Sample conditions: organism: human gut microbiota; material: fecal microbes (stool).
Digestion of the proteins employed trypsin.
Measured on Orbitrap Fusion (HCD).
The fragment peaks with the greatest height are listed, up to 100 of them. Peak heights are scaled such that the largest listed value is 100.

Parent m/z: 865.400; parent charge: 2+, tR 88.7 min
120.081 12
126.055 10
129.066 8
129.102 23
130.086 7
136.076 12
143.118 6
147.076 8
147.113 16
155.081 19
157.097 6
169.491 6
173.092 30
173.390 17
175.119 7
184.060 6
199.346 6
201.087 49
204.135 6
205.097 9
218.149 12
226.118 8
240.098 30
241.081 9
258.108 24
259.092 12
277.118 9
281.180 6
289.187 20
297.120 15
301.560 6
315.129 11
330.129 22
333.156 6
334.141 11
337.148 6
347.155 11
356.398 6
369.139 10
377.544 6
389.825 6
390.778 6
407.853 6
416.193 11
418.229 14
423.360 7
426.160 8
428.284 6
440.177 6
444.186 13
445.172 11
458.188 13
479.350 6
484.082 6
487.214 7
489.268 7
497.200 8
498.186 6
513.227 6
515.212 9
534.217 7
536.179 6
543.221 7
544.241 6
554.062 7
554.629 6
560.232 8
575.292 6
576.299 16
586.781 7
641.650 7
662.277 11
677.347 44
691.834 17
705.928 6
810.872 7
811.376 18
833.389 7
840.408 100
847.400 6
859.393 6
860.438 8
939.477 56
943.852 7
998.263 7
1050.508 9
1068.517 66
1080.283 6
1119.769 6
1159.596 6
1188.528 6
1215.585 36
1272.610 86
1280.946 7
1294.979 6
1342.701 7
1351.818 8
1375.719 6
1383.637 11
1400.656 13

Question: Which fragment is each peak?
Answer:
147.11 → y1+
218.15 → y2+
289.19 → y3+
418.23 → y4+
489.27 → y5+
576.30 → y6+
677.35 → y7+
840.41 → y8+
939.48 → y9+
1068.52 → y10+
1215.59 → y11+
1272.61 → y12+
1400.66 → y13+
201.09 → b2+
330.13 → b3+
458.19 → b4+
515.21 → b5+
662.28 → b6+
129.10 → y1-H2O+
130.09 → y1-NH3+
1050.51 → y10-H2O+
1383.64 → y13-NH3+
691.83 → y13-H2O++
440.18 → b4-H2O+
497.20 → b5-H2O+
498.19 → b5-NH3+
173.09 → a2+
487.21 → a5+
205.10 → internal GF
240.10 → internal EQ-H2O
241.08 → internal EE-H2O
258.11 → internal EQ
259.09 → internal EE
277.12 → internal FE
297.12 → internal EQG-H2O
315.13 → internal EQG
333.16 → internal QGF
334.14 → internal GFE
120.08 → immonium F
136.08 → immonium Y

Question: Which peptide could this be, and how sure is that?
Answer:
1. AEEQGFEVYTSAEAAK, probability 99%

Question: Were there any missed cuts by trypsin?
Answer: Count: 0.